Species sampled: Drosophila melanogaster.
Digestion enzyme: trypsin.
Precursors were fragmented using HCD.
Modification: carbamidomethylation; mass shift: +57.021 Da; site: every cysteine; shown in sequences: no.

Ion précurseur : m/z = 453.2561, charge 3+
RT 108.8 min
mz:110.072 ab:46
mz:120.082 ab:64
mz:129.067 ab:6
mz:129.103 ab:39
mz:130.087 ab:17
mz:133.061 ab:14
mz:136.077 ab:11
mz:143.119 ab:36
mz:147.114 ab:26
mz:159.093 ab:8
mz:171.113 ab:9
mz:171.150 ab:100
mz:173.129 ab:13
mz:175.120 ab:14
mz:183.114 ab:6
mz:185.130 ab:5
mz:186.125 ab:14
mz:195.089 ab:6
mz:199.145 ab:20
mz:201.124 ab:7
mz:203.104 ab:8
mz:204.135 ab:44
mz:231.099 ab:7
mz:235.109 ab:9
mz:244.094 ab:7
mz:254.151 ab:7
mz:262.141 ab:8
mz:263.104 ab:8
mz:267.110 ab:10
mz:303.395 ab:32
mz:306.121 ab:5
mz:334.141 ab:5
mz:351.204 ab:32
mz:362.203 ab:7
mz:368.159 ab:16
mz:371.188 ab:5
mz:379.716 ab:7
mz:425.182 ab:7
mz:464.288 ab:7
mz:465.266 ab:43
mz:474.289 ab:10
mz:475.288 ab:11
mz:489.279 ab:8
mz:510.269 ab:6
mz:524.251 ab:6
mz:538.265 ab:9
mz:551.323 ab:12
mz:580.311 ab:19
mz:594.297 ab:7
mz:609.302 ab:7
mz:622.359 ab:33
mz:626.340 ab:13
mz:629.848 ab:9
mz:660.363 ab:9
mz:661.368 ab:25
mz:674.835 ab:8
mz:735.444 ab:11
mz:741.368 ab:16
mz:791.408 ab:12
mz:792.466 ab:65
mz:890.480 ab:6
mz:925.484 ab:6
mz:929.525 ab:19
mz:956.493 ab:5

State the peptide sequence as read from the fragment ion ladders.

The precursor is at m/z 453.2561, its charge is 3+, and its neutral mass is 1356.746 Da.

y fragments, read from the C-terminus, starting with one water and one proton (19.018):
y1 147.114: +128.096 = K
y2 204.135: +57.021 = G
y3 351.204: +147.069 = F
y4 464.288: +113.084 = L/I
y5 551.323: +87.035 = S
y6 622.359: +71.036 = A
y7 735.444: +113.085 = L/I
y8 792.466: +57.022 = G
y9 929.525: +137.059 = H
What is left from the last y ion to MH+: 428.23 = a stretch of undetermined residues

Putting the steps together: <428.23>HGLASLFGK. This is not a full sequence. Any L could be I.

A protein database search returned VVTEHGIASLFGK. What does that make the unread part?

VVTE accounts for the 428.23 gap (calc. 428.227).
Its calculated mass is 1356.740 Da, and the precursor gives 1356.746.

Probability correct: 99%
Peak assignments: 147.11 (y1), 204.14 (y2), 351.20 (y3), 464.29 (y4), 551.32 (y5), 622.36 (y6), 735.44 (y7), 792.47 (y8), 929.53 (y9), 465.27 (y9^2+), 580.31 (y11^2+), 629.85 (y12^2+), 199.15 (b2), 129.10 (y1-H2O), 130.09 (y1-NH3), 186.13 (y2-H2O), 171.15 (a2), 143.12 (internal-GI-CO), 171.11 (internal-GI), 173.13 (internal-VT-CO), 183.11 (internal-VT-H2O), 185.13 (internal-IA), 195.09 (internal-HG), 201.12 (internal-VT), 203.10 (internal-TE-CO), 231.10 (internal-TE), 267.11 (internal-EH), 368.16 (internal-TEH), 425.18 (internal-TEHG), 110.07 (imm(H)), 120.08 (imm(F))